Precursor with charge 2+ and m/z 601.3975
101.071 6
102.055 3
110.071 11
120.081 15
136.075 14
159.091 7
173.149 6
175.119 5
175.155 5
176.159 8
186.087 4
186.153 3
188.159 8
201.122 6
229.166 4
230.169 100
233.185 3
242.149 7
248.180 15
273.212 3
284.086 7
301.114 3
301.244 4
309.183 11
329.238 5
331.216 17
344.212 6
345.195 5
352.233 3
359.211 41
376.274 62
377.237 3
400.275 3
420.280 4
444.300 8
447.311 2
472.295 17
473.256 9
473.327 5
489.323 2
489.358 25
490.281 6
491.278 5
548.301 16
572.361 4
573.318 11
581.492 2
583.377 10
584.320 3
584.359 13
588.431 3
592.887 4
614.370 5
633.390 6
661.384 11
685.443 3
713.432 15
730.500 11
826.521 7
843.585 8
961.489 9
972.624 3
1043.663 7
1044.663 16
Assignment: [+229.1629]-VAVDVLK[+229.1629]
How sure: very likely
Molecular formula: C50[13C]8H102N10[15N]2O14; Precursor mass error: -3.6 ppm; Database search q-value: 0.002; Measured neutral mass: 1200.780 Da; Residues the ladder does not order: none
Ions assigned: tag ion = 230.169 | y1 = 376.274 | y2 = 489.358 | b5 = 713.432 | b6 = 826.521 | b4 = 614.370 | b1 = 329.238 | p-NH3^2+ = 592.887 | a1 = 301.244 | y4^2+ = 352.233 | y4-H2O = 685.443 | y3 = 588.431 | b2 = 400.275

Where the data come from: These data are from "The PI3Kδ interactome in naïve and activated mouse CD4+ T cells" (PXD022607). The biological material was derived from Mus musculus. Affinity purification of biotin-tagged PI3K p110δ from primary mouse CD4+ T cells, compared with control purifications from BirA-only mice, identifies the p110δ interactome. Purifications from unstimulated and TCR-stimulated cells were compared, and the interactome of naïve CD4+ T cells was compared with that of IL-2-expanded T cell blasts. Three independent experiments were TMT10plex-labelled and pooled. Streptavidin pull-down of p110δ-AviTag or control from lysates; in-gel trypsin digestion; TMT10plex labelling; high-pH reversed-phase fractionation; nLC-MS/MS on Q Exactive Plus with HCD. Recorded for this sample: material: CD4+ T cell blasts; extract: streptavidin affinity purification; mixed: p110δ-AviTag vs control pull-down, unstimulated vs TCR-stimulated. Digestion: trypsin. The mass spectrometer used was Q Exactive Plus, with HCD as the fragmentation method.